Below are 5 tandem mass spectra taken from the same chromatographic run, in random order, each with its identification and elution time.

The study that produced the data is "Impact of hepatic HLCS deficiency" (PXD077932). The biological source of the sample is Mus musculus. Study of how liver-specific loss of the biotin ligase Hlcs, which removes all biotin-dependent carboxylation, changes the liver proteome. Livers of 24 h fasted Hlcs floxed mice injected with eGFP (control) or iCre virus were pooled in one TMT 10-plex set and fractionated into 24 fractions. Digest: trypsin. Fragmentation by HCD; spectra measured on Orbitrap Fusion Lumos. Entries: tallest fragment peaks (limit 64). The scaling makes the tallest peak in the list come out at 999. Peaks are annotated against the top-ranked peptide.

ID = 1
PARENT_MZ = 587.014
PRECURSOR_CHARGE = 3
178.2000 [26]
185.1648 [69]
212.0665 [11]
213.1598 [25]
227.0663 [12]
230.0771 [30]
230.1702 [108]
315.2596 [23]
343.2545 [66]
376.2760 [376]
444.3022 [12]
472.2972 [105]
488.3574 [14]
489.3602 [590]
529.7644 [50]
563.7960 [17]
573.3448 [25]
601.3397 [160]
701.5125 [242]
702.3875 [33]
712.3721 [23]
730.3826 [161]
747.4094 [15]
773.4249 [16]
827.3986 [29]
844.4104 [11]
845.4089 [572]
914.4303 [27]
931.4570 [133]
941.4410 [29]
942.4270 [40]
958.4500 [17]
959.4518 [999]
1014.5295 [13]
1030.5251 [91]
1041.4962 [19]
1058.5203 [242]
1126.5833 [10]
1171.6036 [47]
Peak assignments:
mz,ion
185.16,internal VL-28
213.16,internal VL
230.08,internal DN
230.17,tag ion
315.26,a1
343.25,b1
376.28,y1
444.30,a2
472.30,b2
489.36,y2
573.34,a3
601.34,b3
701.51,y4
702.39,a4
712.37,b4-18
730.38,b4
827.40,b5-18
845.41,b5
931.46,a6
941.44,b6-18
942.43,b6-17
959.45,b6
1030.53,a7
1041.50,b7-17
1058.52,b7
1171.60,b8
First choice: (tmt)-LEEEDNVLVLK(tmt)
ID confidence: 99%
Recorded at 63.6 min

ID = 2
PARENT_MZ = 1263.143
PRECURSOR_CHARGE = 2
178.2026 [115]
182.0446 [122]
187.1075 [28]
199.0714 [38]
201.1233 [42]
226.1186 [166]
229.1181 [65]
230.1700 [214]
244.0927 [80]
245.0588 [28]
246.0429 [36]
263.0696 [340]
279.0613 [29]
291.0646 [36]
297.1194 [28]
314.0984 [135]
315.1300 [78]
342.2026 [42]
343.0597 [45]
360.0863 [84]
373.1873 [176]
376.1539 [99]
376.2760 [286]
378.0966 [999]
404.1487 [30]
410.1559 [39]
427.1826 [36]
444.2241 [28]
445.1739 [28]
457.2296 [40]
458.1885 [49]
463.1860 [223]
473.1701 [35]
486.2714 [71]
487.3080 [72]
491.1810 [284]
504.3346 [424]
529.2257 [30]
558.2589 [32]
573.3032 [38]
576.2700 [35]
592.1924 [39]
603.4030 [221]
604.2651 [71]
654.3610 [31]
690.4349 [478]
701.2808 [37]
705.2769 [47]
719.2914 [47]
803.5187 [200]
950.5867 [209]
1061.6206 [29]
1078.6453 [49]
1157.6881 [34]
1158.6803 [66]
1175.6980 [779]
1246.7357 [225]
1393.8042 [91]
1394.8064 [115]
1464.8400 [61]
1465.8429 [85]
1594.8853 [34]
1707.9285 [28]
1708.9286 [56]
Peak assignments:
mz,ion
187.11,internal SV
199.07,b2-64
201.12,internal LS
226.12,internal PQ
229.12,internal DL
230.17,tag ion
244.09,internal NE
245.06,b2-18
263.07,b2
297.12,internal NEA-18
314.10,b3-64
315.13,internal NEA
342.20,internal DLI
360.09,b3-18
373.19,internal PQF
376.15,internal M(ox)DL
376.28,y1
378.10,b3
427.18,b4-64
444.22,internal FAPQ
457.23,internal DLID
458.19,internal DVNE
463.19,a4
473.17,b4-18
486.27,internal PQFL
487.31,y2-17
491.18,b4
504.33,y2
573.30,internal PQFLS
576.27,a5
603.40,y3
604.27,b5
690.43,y4
701.28,b6-18
719.29,b6
803.52,y5
950.59,y6
1061.62,y7-17
1078.65,y7
1157.69,y8-18
1158.68,y8-17
1175.70,y8
1246.74,y9
1393.80,y10
1394.81,y10 13C
1464.84,y11
1465.84,y11 13C
1707.93,y13
1708.93,y13 13C
First choice: DM(ox)DLIDVNEAFAPQFLSVQK(tmt)
ID confidence: 99%
Recorded at 73.0 min

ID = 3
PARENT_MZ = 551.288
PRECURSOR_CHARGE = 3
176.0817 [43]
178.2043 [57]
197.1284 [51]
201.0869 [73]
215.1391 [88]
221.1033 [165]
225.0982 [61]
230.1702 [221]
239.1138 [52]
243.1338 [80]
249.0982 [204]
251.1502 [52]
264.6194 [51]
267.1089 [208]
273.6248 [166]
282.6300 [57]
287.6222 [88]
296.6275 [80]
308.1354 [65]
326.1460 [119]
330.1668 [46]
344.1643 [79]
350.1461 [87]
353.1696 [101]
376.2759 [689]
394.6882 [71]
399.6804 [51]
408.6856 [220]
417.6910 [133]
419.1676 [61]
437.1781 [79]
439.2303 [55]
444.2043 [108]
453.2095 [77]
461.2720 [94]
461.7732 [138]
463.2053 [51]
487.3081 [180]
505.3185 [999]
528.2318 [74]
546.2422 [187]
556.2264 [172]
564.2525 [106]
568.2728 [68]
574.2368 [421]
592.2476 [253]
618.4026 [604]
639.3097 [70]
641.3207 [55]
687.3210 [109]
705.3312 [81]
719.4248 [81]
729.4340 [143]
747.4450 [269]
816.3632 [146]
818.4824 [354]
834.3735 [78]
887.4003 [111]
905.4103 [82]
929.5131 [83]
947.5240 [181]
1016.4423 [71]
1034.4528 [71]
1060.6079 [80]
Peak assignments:
mz,ion
201.09,internal EA
215.14,internal LE-28
225.10,internal SH
230.17,tag ion
239.11,a2
243.13,internal LE
249.10,b2-18
251.15,internal HL
267.11,b2
287.62,b5-18(2+)
296.63,b5(2+)
308.14,internal HTS-18
326.15,internal HTS
344.16,b6-18(2+)
350.15,b3-18
353.17,b6(2+)
376.28,y1
408.69,b7-18(2+)
417.69,b7(2+)
437.18,b4-18
439.23,internal TSHL
444.20,b8-18(2+)
453.21,b8(2+)
463.21,internal HTSH
487.31,y2-18
505.32,y2
564.25,a5
574.24,b5-18
592.25,b5
618.40,y3
687.32,b6-18
705.33,b6
729.43,y4-18
747.45,y4
816.36,b7-18
818.48,y5
834.37,b7
887.40,b8-18
905.41,b8
929.51,y6-18
947.52,y6
1016.44,b9-18
1034.45,b9
1060.61,y7
First choice: EHTSHLEAELEK(tmt)
ID confidence: 99%
Recorded at 32.8 min

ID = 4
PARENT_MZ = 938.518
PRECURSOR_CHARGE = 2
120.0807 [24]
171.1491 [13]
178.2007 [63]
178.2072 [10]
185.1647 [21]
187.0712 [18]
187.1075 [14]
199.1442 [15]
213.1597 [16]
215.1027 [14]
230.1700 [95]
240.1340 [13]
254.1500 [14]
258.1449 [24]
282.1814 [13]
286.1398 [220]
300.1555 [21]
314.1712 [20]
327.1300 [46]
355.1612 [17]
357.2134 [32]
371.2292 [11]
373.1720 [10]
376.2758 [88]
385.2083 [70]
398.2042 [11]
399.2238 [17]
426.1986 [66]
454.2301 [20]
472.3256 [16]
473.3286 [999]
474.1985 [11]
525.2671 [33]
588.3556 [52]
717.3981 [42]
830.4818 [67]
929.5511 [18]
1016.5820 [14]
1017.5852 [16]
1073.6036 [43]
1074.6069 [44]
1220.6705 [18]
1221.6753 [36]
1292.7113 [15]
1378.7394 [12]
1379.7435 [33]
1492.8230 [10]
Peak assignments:
mz,ion
120.08,imm F
171.15,internal VV-28
185.16,internal VI-28
187.07,b2
187.11,internal SV
199.14,internal VV
213.16,internal VI
215.10,internal DV
230.17,tag ion
258.14,a3
286.14,b3
314.17,internal DVV
357.21,a4
371.23,internal VISA
376.28,y1
385.21,b4
473.33,y2
588.36,y3
717.40,y4
830.48,y5
929.55,y6
1016.58,y7
1017.59,y7 13C
1073.60,y8
1074.61,y8 13C
1220.67,y9
1378.74,y11
First choice: ADVVISAFGSVLEDPK(tmt)
ID confidence: 99%
Recorded at 69.0 min

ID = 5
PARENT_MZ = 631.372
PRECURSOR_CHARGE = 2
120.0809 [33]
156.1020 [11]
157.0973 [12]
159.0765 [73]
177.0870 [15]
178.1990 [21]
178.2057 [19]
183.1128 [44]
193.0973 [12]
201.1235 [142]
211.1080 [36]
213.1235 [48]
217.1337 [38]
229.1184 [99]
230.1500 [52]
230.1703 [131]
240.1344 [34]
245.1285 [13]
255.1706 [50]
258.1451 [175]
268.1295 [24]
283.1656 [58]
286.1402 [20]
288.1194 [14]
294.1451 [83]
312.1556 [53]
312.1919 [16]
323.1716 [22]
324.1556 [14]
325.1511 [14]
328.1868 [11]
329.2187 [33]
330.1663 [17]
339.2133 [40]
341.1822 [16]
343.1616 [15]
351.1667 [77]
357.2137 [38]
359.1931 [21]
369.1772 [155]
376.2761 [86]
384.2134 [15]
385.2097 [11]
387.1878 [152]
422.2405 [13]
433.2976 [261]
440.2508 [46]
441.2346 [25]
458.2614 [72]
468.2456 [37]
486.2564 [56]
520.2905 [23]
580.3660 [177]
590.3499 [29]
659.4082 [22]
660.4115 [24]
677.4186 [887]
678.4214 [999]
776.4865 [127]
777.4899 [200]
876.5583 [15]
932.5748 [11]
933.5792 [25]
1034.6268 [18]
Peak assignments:
mz,ion
120.08,imm F
157.10,internal GV
159.08,internal TG
201.12,a2
211.11,b2-18
217.13,internal PF-28
229.12,b2
230.17,tag ion
240.13,internal VTG-18
245.13,internal PF
258.15,internal VTG
312.16,b3-18
330.17,b3
357.21,internal VTGV
359.19,a4
369.18,b4-18
376.28,y1
387.19,b4
433.30,y2
458.26,a5
468.25,b5-18
486.26,b5
580.37,y3
659.41,y4-18
677.42,y4
776.49,y5
932.57,y7
First choice: EVTGVVPFGK(tmt)
ID confidence: 99%
Recorded at 54.4 min